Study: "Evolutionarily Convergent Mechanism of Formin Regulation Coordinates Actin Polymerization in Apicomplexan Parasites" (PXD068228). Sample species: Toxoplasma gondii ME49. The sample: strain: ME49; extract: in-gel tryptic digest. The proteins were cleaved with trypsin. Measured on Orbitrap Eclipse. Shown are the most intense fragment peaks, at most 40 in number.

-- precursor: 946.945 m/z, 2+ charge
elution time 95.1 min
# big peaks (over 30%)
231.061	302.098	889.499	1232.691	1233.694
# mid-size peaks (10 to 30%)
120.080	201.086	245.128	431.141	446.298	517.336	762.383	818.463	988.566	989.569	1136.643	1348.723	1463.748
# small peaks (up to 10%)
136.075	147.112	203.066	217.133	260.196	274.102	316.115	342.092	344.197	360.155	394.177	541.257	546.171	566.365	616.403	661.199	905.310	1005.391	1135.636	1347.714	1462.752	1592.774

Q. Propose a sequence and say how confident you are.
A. DDAEDDPFVASDVASVLK (almost certain)

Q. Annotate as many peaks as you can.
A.
120.080  F immonium
147.112  y1
201.086  internal-AE
203.066  a2
217.133  internal-PF-CO
231.061  b2
245.128  internal-PF
260.196  y2
274.102  a3
302.098  b3
316.115  internal-DAE
344.197  internal-PFV
360.155  internal-DPF
431.141  b4
446.298  y4
517.336  y5
546.171  b5
616.403  y6
661.199  b6
818.463  y8
889.499  y9
905.310  b8
988.566  y10
989.569  y10 iso1
1135.636  y11
1232.691  y12
1347.714  y13
1462.752  y14

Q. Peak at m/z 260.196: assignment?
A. Peak at m/z 260.196, assigned y2: the last 2 residues (LK), charge 1+.

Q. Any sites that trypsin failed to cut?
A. No missed sites.

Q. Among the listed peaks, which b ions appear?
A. b2, b3, b4, b5, b6 and b8.

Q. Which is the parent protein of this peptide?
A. Redoxin domain-containing protein (TGME49_286630, A0A125YMB2), residues 264 to 281.